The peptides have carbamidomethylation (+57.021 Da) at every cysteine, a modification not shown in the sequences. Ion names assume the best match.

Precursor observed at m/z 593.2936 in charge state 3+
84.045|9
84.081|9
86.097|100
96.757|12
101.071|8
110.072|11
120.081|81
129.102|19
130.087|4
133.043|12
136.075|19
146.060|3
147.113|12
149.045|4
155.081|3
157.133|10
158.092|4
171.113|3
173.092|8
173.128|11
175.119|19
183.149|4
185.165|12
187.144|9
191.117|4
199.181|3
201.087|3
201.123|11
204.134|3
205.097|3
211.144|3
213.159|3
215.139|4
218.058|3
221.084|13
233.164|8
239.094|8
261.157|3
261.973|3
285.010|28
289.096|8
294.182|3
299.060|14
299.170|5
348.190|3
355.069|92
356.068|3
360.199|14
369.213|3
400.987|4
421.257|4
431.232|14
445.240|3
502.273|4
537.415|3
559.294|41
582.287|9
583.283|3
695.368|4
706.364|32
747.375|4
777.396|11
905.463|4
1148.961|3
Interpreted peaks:
84.045  Imm-E-H2O
86.097  Imm-L/I
101.071  Imm-Q
120.081  Imm-F
133.043  Imm-C(cam)
158.092  y1-NH3
173.092  a2
175.119  y1
187.144  internal TL-CO
201.087  b2
205.097  internal FG
215.139  internal TL
218.058  internal CG
289.096  internal CGA
299.170  internal LNA
360.199  y3
431.232  y4
502.273  y5
559.294  y6
582.287  b6-H2O
695.368  b7-H2O
706.364  y7
777.396  y8
905.463  y10
Call: EATLNALCGAAFGAAGQR
Confidence: very high
Elemental formula: C74H120N24O25S | Bonds covered: 9 of 17 | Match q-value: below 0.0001 | From protein: methylmalonate-semialdehyde dehydrogenase (CoA acylating) (TRIADDRAFT_36962, B3RL88) | Neutral mass: 1776.859 Da | Order not shown by the fragments: E1-A2, T3-C8, G9-A10, G16-Q17

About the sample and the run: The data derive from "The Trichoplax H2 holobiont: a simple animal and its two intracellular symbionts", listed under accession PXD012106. Origin (species): Trichoplax sp. H2. Conditions of this sample: material: whole animals. The sample was digested using trypsin. MS instrument: Q Exactive | fragmentation: HCD.